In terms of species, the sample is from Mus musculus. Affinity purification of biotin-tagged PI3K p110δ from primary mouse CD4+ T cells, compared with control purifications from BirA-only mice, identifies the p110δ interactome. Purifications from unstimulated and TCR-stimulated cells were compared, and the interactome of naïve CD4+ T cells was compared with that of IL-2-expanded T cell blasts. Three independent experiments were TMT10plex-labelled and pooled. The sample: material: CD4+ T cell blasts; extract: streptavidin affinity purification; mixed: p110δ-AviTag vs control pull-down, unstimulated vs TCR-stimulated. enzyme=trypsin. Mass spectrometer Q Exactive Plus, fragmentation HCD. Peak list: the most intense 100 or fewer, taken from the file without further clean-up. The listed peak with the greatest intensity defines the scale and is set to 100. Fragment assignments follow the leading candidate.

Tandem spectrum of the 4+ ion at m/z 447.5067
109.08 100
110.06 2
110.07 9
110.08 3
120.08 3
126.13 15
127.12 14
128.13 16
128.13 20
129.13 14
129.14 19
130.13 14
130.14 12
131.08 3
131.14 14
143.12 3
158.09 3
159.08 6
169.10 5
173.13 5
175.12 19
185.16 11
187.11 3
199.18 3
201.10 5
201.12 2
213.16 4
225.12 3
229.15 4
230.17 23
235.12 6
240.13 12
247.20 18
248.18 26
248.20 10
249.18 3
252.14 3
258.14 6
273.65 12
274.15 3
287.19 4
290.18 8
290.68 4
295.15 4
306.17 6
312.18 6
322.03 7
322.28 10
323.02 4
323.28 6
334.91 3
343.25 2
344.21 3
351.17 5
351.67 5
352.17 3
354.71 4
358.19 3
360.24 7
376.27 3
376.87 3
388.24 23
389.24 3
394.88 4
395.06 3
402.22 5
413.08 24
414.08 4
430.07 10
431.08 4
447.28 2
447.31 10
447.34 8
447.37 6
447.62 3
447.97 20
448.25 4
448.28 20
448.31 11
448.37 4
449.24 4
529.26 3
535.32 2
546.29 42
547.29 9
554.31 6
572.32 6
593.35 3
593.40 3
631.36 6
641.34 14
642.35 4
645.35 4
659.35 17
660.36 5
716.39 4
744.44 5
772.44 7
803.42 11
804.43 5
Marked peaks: imm. H at 110.07; tag reporter at 126.13; tag reporter at 127.12; tag reporter at 128.13; tag reporter at 128.13; tag reporter at 129.13; tag reporter at 129.14; tag reporter at 130.13; tag reporter at 130.14; tag reporter at 131.14; y(1)-NH3 at 158.09; y(1) at 175.12; y(3)^2+ at 225.12; cleaved tag at 230.17; int. VSA-H2O at 240.13; int. VSA at 258.14; y(4)^2+ at 273.65; y(4)^2+ isotope at 274.15; b(1) at 287.19; y(2)-NH3 at 295.15; y(2) at 312.18; a(2) at 360.24; b(2) at 388.24; b(2) isotope at 389.24; y(7)^2+ at 402.22; y(3) at 449.24; y(4)-NH3 at 529.26; y(4) at 546.29; y(4) isotope at 547.29; b(4)-H2O at 554.31; b(4) at 572.32; a(5) at 631.36; b(5)-H2O at 641.34; b(5)-H2O isotope at 642.35; y(5) at 645.35; b(5) at 659.35; b(5) isotope at 660.36; y(6) at 716.39; a(6) at 744.44; b(6) at 772.44; y(7) at 803.42; y(7) isotope at 804.43
Plausible peptides: {"(tmt)-GTPSSLLVSAVPHHR": "almost certain, 99%"}
Modifications: a TMT 6/10/11-plex tag on the N-terminus; Matched intensity: 49%; Bond coverage: 12 of 14; Source protein: Myotubularin-related protein 5 (Sbf1, Q6ZPE2); Position in protein: 1692-1706; Precursor neutral mass: 1785.998 Da; Residues whose order the peaks leave open: P3-S4, L7-V8